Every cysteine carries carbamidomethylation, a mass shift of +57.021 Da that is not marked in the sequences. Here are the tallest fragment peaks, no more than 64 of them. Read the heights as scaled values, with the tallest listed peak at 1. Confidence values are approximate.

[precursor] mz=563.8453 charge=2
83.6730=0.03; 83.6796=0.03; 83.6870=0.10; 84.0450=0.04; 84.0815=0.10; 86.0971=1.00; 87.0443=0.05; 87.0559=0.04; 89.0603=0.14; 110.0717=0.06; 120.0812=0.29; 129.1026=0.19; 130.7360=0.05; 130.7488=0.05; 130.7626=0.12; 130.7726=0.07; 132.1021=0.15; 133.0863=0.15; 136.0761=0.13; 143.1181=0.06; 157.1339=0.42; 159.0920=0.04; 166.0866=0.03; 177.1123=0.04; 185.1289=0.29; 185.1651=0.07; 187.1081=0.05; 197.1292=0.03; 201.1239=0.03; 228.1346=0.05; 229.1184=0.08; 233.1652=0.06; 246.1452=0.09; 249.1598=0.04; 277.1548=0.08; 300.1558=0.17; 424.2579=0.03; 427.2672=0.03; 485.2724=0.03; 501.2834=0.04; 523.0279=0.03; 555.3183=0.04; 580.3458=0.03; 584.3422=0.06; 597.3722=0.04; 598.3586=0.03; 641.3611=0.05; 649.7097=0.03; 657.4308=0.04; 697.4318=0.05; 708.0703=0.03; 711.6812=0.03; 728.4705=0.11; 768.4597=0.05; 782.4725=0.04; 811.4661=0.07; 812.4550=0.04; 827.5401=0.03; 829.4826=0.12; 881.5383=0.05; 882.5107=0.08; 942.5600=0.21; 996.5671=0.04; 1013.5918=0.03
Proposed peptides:
#1 IALNEKLVNL - confident, 99%
Precursor mass error: +0.3 ppm
Bond coverage: 6 of 9
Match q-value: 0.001
Protein: Eukaryotic translation initiation factor 3 subunit F (EIF3F, O00303)
Protein positions: 348-357
Measured neutral mass: 1125.676 Da
Stretches of unproven order: N4-L7
Fragment matches: 132.1021 (y1 +L), 246.1452 (y2 +N), 829.4826 (y7), 942.5600 (y8 +L), 1013.5918 (y9 +A), 185.1289 (b2 +IA), 782.4725 (b7), 881.5383 (b8 +V), 228.1346 (y2-H2O), 229.1184 (y2-NH3), 697.4318 (y6-H2O), 811.4661 (y7-H2O), 812.4550 (y7-NH3), 996.5671 (y9-NH3), 157.1339 (a2), 485.2724 (int LNEK), 84.0450 (imm(E-H2O)), 84.0815 (imm(K-NH3)), 86.0971 (imm(L/I)), 87.0559 (imm(N))

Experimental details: Taxon: Homo sapiens. Proteolytic digestion was not part of the sample preparation. The mass spectrometer used for acquisition was Q Exactive HF.